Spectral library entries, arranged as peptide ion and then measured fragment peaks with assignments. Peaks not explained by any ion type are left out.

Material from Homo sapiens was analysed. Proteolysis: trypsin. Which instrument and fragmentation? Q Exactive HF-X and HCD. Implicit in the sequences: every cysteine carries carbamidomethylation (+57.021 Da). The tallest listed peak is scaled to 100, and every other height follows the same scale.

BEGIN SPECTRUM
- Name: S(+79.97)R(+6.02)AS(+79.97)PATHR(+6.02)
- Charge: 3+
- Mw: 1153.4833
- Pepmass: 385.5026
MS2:
419.2466=100.00 [y3]
318.1989=40.84 [y2]
470.1870=40.65 [b4-H3PO4]
490.2832=35.38 [y4]
210.1268=16.89 [y3++]
472.2727=12.90 [y4-H2O]
294.1718=12.40 [y5++]
303.1878=12.19 [b3-H3PO4]
352.8434=11.54 [precursor-H3PO4+++]
284.1228=10.10 [b5-H3PO4++]
401.2354=7.76 [y3-H2O]
567.2375=7.75 [b5-H3PO4]
232.1504=5.54 [b2-H3PO4]
END SPECTRUM
Probability: 99%